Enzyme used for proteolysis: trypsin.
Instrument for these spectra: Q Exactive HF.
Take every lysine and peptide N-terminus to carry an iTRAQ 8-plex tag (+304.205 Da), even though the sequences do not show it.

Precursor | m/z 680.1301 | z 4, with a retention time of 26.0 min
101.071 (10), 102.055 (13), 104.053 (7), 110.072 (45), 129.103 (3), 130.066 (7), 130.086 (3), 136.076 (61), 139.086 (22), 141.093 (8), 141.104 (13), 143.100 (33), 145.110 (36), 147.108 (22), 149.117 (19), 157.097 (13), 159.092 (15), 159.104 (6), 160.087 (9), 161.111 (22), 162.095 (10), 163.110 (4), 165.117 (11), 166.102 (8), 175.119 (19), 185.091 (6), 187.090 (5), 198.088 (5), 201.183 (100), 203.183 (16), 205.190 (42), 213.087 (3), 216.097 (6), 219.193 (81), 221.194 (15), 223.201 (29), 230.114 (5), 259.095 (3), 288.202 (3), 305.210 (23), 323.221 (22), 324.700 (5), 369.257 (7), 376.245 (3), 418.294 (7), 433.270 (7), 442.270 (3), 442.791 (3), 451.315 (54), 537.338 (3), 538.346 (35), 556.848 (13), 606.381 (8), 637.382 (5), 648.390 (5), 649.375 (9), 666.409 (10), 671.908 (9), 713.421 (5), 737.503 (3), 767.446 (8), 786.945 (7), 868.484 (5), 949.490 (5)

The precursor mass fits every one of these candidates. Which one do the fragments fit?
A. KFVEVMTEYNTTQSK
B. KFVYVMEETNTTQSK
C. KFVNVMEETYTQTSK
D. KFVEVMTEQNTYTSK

Option A. Match counts for b and y ions: 12 for A, 8 for B, 6 for C and 9 for D.

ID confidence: 99%
Identified fragments:
136.076,Y immonium
451.315,y1
538.346,y2
305.210,tag ion
102.055,E immonium
556.848,b4 2+
101.071,Q immonium
666.409,y3
649.375,y3-NH3
671.908,b6 2+
606.381,b5 2+
767.446,y4
786.945,b8 2+
369.257,b1 2+
104.053,M immonium
868.484,b9 2+
713.421,b7-H2O 2+
324.700,y3-H2O 2+
648.390,y3-H2O
737.503,b1
442.791,b2 2+